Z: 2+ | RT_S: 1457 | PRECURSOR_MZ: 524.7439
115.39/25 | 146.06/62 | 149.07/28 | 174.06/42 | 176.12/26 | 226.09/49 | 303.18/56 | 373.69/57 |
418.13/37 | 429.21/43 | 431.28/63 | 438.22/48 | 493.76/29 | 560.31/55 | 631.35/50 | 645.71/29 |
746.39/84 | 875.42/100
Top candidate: (ac)-MEDAEKGAR (99%)
Modified residues: acetylation on the N-terminus; Chemical formula: C41H69N13O17S; Mass error: +7.4 ppm; Backbone bonds with an ion: 6 of 8; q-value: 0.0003; Protein: Stomatin (LOC110082937, A0A6J0U7B5); Protein positions: 1-9; Measured neutral mass: 1047.473 Da; Order not fixed by the main ion series: G7-R9
Matched peaks: y(3) at 303.18 | y(4) at 431.28 | y(5) at 560.31 | y(6) at 631.35 | y(7) at 746.39 | y(7)++ at 373.69 | y(8) at 875.42 | y(8)++ at 438.22 | b(1) at 174.06 | b(3) at 418.13 | y(8)-H2O++ at 429.21 | a(1) at 146.06

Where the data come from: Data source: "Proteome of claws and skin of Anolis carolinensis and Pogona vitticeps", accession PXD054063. Species listed for the study: Anolis carolinensis and Pogona vitticeps. Sample conditions: material: back skin. The sample was digested using trypsin. Spectra were recorded on Orbitrap Exploris 480 using HCD fragmentation.